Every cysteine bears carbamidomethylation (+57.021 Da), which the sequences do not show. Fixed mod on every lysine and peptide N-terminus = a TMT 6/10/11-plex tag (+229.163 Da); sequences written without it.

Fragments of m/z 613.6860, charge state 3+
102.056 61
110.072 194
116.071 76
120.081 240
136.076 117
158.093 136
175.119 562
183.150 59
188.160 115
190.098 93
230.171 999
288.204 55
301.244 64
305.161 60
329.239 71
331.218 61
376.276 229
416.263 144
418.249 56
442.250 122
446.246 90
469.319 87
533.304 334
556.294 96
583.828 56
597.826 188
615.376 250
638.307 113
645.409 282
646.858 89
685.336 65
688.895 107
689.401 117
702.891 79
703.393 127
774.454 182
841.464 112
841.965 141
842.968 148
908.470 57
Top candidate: SEFKDEPLLFR
Match confidence: firm
Mods: only the fixed ones | Elemental formula: C80[13C]8H137N17[15N]2O23 | Calculated monoisotopic mass: 1838.0344 Da | Precursor mass error: +1.0 ppm | Matched intensity: 58% | Bonds covered: 5 of 10 | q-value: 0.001 | Neutral mass: 1838.036 Da | Order not shown by the fragments: S1-E2, F3-D5, P7-L8, L9-F10
Peak assignments:
y1 175.12
y5 645.41
y6 774.45
b2 446.25
b5++ 533.30
b6++ 597.83
b8++ 702.89
y1-NH3 158.09
y2-NH3 305.16
y9-NH3++ 688.90
a2 418.25
E immonium 102.06
F immonium 120.08
cleaved tag 230.17
y9-NH3++ iso1 689.40
b8++ iso1 703.39

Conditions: The sample under study is from Mus musculus. Experimental condition: strain: C57BL/6 background; material: tibialis anterior muscle; health: mixed: healthy and Duchenne muscular dystrophy models; time: 16 weeks of age; multiplexed genotypes: wild type, mdx, mdx52 (3 mice each); fraction: IEF fraction 60. Peptides were generated by digestion with trypsin. MS2 spectra: HCD, acquired on Q Exactive.